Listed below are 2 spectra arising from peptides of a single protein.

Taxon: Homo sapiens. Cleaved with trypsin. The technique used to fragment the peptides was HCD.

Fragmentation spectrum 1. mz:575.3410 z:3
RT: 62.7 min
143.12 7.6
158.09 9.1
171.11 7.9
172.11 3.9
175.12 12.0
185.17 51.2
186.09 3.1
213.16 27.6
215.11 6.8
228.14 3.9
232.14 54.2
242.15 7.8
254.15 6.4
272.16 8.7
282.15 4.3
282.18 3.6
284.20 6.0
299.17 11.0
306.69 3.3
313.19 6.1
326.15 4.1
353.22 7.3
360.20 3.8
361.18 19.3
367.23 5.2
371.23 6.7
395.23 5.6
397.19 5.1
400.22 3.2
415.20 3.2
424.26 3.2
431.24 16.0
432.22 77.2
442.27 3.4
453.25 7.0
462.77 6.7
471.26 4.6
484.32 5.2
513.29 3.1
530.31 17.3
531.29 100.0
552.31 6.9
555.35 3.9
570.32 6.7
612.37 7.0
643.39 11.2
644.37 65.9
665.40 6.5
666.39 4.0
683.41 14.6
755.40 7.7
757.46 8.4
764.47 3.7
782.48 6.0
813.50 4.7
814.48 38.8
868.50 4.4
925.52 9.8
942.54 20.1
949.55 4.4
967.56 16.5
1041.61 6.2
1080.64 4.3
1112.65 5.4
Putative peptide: VLSALQAVQGLLVAQ[Deamidated]GR (confident)
What each peak is:
143.12 7.6 = AV-CO internal
158.09 9.1 = y1-NH3
171.11 7.9 = AV internal
172.11 3.9 = unknown
175.12 12.0 = y1
185.17 51.2 = a2
186.09 3.1 = QG internal
213.16 27.6 = b2
215.11 6.8 = y2-NH3
228.14 3.9 = VQ internal
232.14 54.2 = y2
242.15 7.8 = LQ internal
254.15 6.4 = LSA-H2O internal
272.16 8.7 = LSA internal
282.15 4.3 = unknown
282.18 3.6 = b3-H2O
284.20 6.0 = GLL internal
299.17 11.0 = QAV internal
306.69 3.3 = unknown
313.19 6.1 = ALQ internal
326.15 4.1 = unknown
353.22 7.3 = b4-H2O
360.20 3.8 = unknown
361.18 19.3 = y3
367.23 5.2 = unknown
371.23 6.7 = b4
395.23 5.6 = unknown
397.19 5.1 = unknown
400.22 3.2 = SALQ internal
415.20 3.2 = y4-NH3
424.26 3.2 = unknown
431.24 16.0 = unknown
432.22 77.2 = y4
442.27 3.4 = unknown
453.25 7.0 = unknown
462.77 6.7 = unknown
471.26 4.6 = unknown
484.32 5.2 = unknown
513.29 3.1 = unknown
530.31 17.3 = unknown
531.29 100.0 = y5
552.31 6.9 = unknown
555.35 3.9 = unknown
570.32 6.7 = unknown
612.37 7.0 = b6
643.39 11.2 = unknown
644.37 65.9 = y6
665.40 6.5 = b7-H2O
666.39 4.0 = b7-NH3
683.41 14.6 = b7
755.40 7.7 = unknown
757.46 8.4 = y7
764.47 3.7 = b8-H2O
782.48 6.0 = b8
813.50 4.7 = unknown
814.48 38.8 = y8
868.50 4.4 = unknown
925.52 9.8 = y9-NH3
942.54 20.1 = y9
949.55 4.4 = b10-H2O
967.56 16.5 = b10
1041.61 6.2 = y10
1080.64 4.3 = b11
1112.65 5.4 = y11

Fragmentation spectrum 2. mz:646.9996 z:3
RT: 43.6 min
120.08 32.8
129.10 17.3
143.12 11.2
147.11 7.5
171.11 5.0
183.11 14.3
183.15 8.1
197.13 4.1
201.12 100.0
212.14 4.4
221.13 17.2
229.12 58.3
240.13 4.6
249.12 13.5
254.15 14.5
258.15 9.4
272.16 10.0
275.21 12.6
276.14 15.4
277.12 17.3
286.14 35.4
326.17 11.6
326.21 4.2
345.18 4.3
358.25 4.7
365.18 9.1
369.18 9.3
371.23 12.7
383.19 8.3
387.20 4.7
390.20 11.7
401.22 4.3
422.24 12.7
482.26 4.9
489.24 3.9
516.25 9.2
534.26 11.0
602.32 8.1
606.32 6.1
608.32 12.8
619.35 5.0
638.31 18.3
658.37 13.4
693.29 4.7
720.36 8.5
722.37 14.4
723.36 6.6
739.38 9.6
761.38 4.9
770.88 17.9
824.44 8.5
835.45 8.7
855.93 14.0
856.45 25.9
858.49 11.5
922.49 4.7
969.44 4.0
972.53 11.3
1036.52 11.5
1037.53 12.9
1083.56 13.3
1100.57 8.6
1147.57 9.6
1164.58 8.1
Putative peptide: VEGLTFQQNSLNWM[Oxidation]KK (confident)
What each peak is:
120.08 32.8 = immonium F
129.10 17.3 = y1-H2O
143.12 11.2 = GL-CO internal
147.11 7.5 = y1
171.11 5.0 = GL internal
183.11 14.3 = unknown
183.15 8.1 = unknown
197.13 4.1 = unknown
201.12 100.0 = a2
212.14 4.4 = unknown
221.13 17.2 = TF-CO internal
229.12 58.3 = b2
240.13 4.6 = unknown
249.12 13.5 = TF internal
254.15 14.5 = GLT-H2O internal
258.15 9.4 = a3
272.16 10.0 = GLT internal
275.21 12.6 = y2
276.14 15.4 = FQ internal
277.12 17.3 = unknown
286.14 35.4 = b3
326.17 11.6 = unknown
326.21 4.2 = unknown
345.18 4.3 = unknown
358.25 4.7 = y3-CH4SO
365.18 9.1 = unknown
369.18 9.3 = unknown
371.23 12.7 = unknown
383.19 8.3 = unknown
387.20 4.7 = unknown
390.20 11.7 = unknown
401.22 4.3 = unknown
422.24 12.7 = y3
482.26 4.9 = b5-H2O
489.24 3.9 = unknown
516.25 9.2 = unknown
534.26 11.0 = unknown
602.32 8.1 = unknown
606.32 6.1 = unknown
608.32 12.8 = y4
619.35 5.0 = unknown
638.31 18.3 = y10-NH3(2+)
658.37 13.4 = y5-CH4SO
693.29 4.7 = unknown
720.36 8.5 = y11(2+)
722.37 14.4 = y5
723.36 6.6 = unknown
739.38 9.6 = unknown
761.38 4.9 = unknown
770.88 17.9 = y12(2+)
824.44 8.5 = unknown
835.45 8.7 = y6
855.93 14.0 = y14(2+)
856.45 25.9 = unknown
858.49 11.5 = y7-CH4SO
922.49 4.7 = y7
969.44 4.0 = unknown
972.53 11.3 = y8-CH4SO
1036.52 11.5 = y8
1037.53 12.9 = y8 13C
1083.56 13.3 = unknown
1100.57 8.6 = unknown
1147.57 9.6 = y9-NH3
1164.58 8.1 = y9

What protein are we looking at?
Angiotensinogen (AGT, P01019).

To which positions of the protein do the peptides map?
VLSALQAVQGLLVAQGR (171-187), VEGLTFQQNSLNWMKK (347-362).

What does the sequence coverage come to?
33 of 476 residues; coverage 7%.